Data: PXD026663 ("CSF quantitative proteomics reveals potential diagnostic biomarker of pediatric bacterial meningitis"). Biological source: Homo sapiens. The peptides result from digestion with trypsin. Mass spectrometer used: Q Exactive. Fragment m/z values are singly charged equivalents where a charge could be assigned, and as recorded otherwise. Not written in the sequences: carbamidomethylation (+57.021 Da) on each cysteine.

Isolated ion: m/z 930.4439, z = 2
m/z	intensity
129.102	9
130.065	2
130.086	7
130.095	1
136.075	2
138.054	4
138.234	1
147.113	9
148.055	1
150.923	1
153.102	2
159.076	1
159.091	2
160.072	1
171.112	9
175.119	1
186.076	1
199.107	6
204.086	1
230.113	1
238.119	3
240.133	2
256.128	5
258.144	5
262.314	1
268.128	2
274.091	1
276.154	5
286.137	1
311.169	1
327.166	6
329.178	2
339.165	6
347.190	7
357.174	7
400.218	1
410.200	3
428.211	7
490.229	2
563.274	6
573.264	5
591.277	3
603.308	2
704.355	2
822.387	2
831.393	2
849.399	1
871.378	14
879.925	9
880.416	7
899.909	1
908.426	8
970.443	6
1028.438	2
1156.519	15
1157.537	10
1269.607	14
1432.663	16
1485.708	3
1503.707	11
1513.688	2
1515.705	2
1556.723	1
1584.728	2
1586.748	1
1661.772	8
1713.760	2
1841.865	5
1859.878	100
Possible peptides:
#1 TPSAAYLWVGTGASEAEK with a sodium ion in place of a proton (+21.982 Da) (unlocalised), strong
From protein: Gelsolin (GSN, P06396); Organism: Homo sapiens; Neutral mass: 1858.873 Da
Peak identities: 129.102: y1-H2O, 130.086: y1-NH3, 136.075: immonium Y, 147.113: y1, 159.076: int(SA), 159.091: immonium W, 171.112: a2, 199.107: b2, 230.113: int(SAA), 238.119: int(PSA-H2O), 256.128: int(PSA), 258.144: a3, 268.128: b3-H2O, 276.154: y2, 286.137: b3, 327.166: int(PSAA), 329.178: y3-H2O, 339.165: b4-H2O, 347.190: y3, 357.174: b4, 400.218: a5, 410.200: b5-H2O, 428.211: b5, 490.229: int(PSAAY), 573.264: b6-H2O, 591.277: b6, 603.308: int(PSAAYL), 704.355: b7, 822.387: y16-H2O 2+, 831.393: y16 2+, 871.378: y9, 879.925: y17 2+, 970.443: y10, 1156.519: y11, 1269.607: y12, 1432.663: y13, 1485.708: y14-H2O, 1503.707: y14, 1513.688: b15, 1556.723: y15-H2O, 1584.728: b16, 1661.772: y16, 1713.760: b17, 1859.878: precursor